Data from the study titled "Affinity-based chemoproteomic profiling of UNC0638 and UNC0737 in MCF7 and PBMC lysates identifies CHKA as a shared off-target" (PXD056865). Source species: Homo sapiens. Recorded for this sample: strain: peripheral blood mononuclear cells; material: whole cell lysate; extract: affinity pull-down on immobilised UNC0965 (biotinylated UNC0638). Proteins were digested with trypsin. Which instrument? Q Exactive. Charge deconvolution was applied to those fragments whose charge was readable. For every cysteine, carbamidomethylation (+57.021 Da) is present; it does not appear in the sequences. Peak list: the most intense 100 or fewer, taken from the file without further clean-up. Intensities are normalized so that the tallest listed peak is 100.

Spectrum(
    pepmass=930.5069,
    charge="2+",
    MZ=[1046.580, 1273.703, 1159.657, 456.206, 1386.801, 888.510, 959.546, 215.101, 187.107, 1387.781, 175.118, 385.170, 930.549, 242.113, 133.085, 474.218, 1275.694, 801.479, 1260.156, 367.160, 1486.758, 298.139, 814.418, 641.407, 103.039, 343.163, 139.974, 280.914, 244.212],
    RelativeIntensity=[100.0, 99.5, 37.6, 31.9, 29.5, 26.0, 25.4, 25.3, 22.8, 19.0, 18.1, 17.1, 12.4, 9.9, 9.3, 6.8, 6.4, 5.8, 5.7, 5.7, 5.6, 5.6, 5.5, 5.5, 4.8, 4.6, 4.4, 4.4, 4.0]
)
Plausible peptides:
#1 DVTSAINLSASSALELLR	0.99
PTMs: none; Chemical formula: C79H138N22O29; Calculated mass: 1859.0000 Da; Mass error: -0.4 ppm; Bond coverage: 9 of 17; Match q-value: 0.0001; From protein: Protein SLFN14 (SLFN14, P0C7P3); Position in protein: 134-151; Protein's organism: Homo sapiens; Precursor neutral mass: 1858.999 Da
Fragment ions: 175.118 [y1] | 187.107 [a2] | 215.101 [b2] | 298.139 [b3-H2O] | 385.170 [b4-H2O] | 456.206 [b5-H2O] | 474.218 [b5] | 801.479 [y7] | 814.418 [b8] | 888.510 [y8] | 959.546 [y9] | 1046.580 [y10] | 1159.657 [y11] | 1273.703 [y12] | 1386.801 [y13]